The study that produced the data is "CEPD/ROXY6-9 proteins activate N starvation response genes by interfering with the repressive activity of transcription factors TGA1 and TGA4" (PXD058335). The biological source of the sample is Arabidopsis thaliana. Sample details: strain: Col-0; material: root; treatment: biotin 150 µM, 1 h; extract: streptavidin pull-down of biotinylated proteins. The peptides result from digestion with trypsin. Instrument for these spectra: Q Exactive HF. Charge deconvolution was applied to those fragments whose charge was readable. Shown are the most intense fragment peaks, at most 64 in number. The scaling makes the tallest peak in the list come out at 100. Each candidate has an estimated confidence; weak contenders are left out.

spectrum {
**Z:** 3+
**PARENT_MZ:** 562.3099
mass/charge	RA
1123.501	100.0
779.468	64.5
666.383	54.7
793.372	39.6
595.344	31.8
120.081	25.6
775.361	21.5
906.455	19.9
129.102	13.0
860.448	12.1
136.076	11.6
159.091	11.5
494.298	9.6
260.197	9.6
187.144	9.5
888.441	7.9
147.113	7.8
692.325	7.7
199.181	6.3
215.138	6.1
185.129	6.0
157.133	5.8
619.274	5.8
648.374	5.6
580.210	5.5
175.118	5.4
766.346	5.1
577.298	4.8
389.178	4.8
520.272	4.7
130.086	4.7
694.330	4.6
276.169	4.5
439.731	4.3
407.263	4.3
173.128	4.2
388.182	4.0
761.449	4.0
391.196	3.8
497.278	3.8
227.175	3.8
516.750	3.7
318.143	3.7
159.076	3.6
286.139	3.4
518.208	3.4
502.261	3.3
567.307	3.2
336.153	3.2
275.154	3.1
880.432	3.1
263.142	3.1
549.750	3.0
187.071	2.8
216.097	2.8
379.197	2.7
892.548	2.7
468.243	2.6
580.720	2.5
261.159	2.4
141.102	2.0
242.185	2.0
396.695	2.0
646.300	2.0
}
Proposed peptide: FKDSVDTILATSFLK
Est. probability: 0.99
Alternatives: none
Modifications: none; Chemical formula: C78H125N17O24; Calculated monoisotopic mass: 1683.9083 Da; Share of listed intensity explained: 63%; Bond coverage: 12 of 14; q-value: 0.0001; Observed mass: 1683.908 Da
Explained peaks: 147.113: y1, 260.197: y2, 407.263: y3, 494.298: y4, 595.344: y5, 666.383: y6, 779.468: y7, 892.548: y8, 276.169: b2, 391.196: b3, 577.298: b5, 692.325: b6, 793.372: b7, 906.455: b8, 129.102: y1-H2O, 130.086: y1-NH3, 242.185: y2-H2O, 648.374: y6-H2O, 761.449: y7-H2O, 775.361: b7-H2O, 388.182: b7-H2O²⁺, 888.441: b8-H2O, 157.133: internal-LA-CO, 185.129: internal-LA, 187.144: internal-TI-CO, 199.181: internal-IL-CO, 215.138: internal-TI, 227.175: internal-IL, 261.159: internal-FL, 318.143: internal-TSF-H2O, 336.153: internal-TSF, 120.081: imm(F)